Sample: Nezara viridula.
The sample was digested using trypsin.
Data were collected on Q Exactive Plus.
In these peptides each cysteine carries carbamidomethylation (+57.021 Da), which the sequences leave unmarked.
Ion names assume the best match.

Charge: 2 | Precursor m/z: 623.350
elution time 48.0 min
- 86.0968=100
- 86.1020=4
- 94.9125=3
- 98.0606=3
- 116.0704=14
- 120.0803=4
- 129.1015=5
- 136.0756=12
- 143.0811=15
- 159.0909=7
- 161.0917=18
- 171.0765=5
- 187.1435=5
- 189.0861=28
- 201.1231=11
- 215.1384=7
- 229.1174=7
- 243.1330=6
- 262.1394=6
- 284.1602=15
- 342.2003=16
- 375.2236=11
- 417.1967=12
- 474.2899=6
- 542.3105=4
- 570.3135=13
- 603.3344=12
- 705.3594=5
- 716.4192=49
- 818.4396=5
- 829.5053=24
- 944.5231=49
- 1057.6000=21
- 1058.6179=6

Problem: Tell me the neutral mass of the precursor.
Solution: Using (m/z − 1.00728) × 2, the mass is 1244.685 Da.

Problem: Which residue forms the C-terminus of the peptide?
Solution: Lysine [K].

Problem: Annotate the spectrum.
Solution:
262.1394  y2 +DK
375.2236  y3 +L
474.2899  y4 +V
603.3344  y5 +E
716.4192  y6 +I
829.5053  y7 +I
944.5231  y8 +D
1057.6000  y9 +I
189.0861  b2 +ST
417.1967  b4 +ID
129.1015  y1-H2O
171.0765  b2-H2O
284.1602  b3-H2O
161.0917  a2
187.1435  internal TI-CO
201.1231  internal ID-CO
215.1384  internal TI
229.1174  internal ID
243.1330  internal IE
342.2003  internal IDI
86.0968  immonium L/I

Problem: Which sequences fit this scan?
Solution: STIDIIEVLDK (prob. 0.99)

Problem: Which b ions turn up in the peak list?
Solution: b2 and b4.